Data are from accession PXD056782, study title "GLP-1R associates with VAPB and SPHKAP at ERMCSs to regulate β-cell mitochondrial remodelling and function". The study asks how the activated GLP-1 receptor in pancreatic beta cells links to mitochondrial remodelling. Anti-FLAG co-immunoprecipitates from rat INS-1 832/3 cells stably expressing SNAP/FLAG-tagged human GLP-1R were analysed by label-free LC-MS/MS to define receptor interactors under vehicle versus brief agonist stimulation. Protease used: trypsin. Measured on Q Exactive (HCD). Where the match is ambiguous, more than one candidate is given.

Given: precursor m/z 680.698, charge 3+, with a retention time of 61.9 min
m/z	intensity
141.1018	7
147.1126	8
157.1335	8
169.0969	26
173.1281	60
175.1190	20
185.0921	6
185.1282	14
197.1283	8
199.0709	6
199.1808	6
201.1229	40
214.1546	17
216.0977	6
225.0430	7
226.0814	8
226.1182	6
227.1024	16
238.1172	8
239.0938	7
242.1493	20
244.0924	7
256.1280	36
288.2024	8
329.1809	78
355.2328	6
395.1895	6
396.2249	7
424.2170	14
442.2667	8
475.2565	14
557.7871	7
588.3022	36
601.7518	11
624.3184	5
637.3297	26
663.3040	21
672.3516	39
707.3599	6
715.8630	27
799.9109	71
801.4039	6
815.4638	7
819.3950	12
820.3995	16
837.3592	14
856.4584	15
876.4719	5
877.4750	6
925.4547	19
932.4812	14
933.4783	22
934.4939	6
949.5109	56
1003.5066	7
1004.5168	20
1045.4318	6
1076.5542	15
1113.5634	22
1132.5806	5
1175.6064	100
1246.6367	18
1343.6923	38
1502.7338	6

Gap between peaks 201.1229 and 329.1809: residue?
A gap of 128.0580 fits glutamine (Q), residue mass 128.0586.

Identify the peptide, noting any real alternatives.
#1 SLQLPASPAPEPSTRPTYK, probability 0.99

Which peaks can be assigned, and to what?
| m/z | ion |
|---|---|
| 147.1126 | y1 |
| 949.5109 | y8 |
| 475.2565 | y8++ |
| 1175.6064 | y10 |
| 588.3022 | y10++ |
| 1246.6367 | y11 |
| 1343.6923 | y12 |
| 672.3516 | y12++ |
| 715.8630 | y13++ |
| 799.9109 | y15++ |
| 856.4584 | y16++ |
| 201.1229 | b2 |
| 329.1809 | b3 |
| 442.2667 | b4 |
| 932.4812 | y8-NH3 |
| 707.3599 | y13-NH3++ |
| 173.1281 | a2 |
| 141.1018 | internal-PA-CO |
| 169.0969 | internal-PA |
| 185.0921 | internal-SP |
| 214.1546 | internal-LQ-CO |
| 227.1024 | internal-PE |
| 238.1172 | internal-PAS-H2O |
| 242.1493 | internal-LQ |
| 256.1280 | internal-PAS |
| 355.2328 | internal-LQL |
| 395.1895 | internal-PAPE |
| 424.2170 | internal-PASPA |

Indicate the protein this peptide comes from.
Pleckstrin homology domain containing A6 (Plekha6, A0A8I6AI30), residues 965 to 983.

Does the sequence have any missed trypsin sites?
No.

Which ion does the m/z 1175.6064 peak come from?
Assignment for m/z 1175.6064: y10, i.e. the last 10 residues (PEPSTRPTYK), charge 1+.